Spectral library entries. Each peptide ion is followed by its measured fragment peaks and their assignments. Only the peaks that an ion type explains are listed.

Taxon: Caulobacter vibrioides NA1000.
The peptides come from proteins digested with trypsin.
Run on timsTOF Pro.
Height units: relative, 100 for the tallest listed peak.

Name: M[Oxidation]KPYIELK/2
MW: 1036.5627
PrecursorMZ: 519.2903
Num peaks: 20
258.128 4 b2-H2O
259.111 4 b2-NH3
260.195 14 y2
261.123 5 int(PY)
276.137 4 b2
371.229 23 y3-H2O
374.207 8 int(PYI)
389.232 15 y3
437.228 4 b7-H2O++
437.258 6 y7-NH3++
502.325 22 y4
503.249 49 int(PYIE)
585.337 4 b5-CH4SO
649.335 19 b5
665.383 13 y5
714.378 7 b6-CH4SO
744.422 8 y6-H2O
762.438 100 y6
778.384 4 b6
890.528 5 y7
Conf.: confident

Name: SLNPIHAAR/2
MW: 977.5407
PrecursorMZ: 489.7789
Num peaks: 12
201.121 2 b2
315.165 3 b3
317.192 12 y3
348.200 2 int(PIH)
389.722 9 y7++
437.228 7 y4-NH3
454.250 51 y4
567.333 10 y5
647.354 6 y6-NH3
664.390 100 y6
761.416 2 y7-NH3
778.433 31 y7
Conf.: confident